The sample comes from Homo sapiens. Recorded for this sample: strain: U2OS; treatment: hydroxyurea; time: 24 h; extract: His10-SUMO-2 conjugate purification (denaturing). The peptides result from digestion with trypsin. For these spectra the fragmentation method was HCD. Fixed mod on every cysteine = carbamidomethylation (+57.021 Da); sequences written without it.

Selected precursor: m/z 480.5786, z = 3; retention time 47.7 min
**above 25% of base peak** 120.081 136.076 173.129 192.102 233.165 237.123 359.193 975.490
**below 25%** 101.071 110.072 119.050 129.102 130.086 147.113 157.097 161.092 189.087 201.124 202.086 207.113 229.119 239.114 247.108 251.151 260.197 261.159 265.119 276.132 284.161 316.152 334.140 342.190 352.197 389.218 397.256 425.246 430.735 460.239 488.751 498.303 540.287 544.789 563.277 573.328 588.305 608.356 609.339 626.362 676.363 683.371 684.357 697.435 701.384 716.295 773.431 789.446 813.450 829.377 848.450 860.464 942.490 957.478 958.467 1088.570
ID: YTSLDSFQTHLK
Chance of being right: 0.99
Elemental formula: C65H98N16O21; Calculated mass: 1438.7092 Da; Error: +3.3 ppm; Explained intensity: 65%; Species: Homo sapiens; Measured neutral mass: 1438.714 Da; Residues whose order the peaks leave open: Y1-T2
Assignments:
| m/z | ion |
|---|---|
| 147.113 | y1 +K |
| 260.197 | y2 +L |
| 397.256 | y3 +H |
| 498.303 | y4 +T |
| 626.362 | y5 +Q |
| 773.431 | y6 +F |
| 860.464 | y7 +S |
| 430.735 | y7^2+ |
| 975.490 | y8 +D |
| 1088.570 | y9 +L |
| 544.789 | y9^2+ |
| 588.305 | y10^2+ +S |
| 265.119 | b2 +YT |
| 129.102 | y1-H2O |
| 130.086 | y1-NH3 |
| 608.356 | y5-H2O |
| 609.339 | y5-NH3 |
| 957.478 | y8-H2O |
| 958.467 | y8-NH3 |
| 247.108 | b2-H2O |
| 334.140 | b3-H2O |
| 237.123 | a2 |
| 161.092 | int TS-CO |
| 173.129 | int SL-CO |
| 189.087 | int TS |
| 201.124 | int SL |
| 229.119 | int LD |
| 239.114 | int TH |
| 251.151 | int HL |
| 276.132 | int FQ |
| 316.152 | int SLD |
| 352.197 | int THL |
| 101.071 | imm. Q |
| 110.072 | imm. H |
| 120.081 | imm. F |
| 136.076 | imm. Y |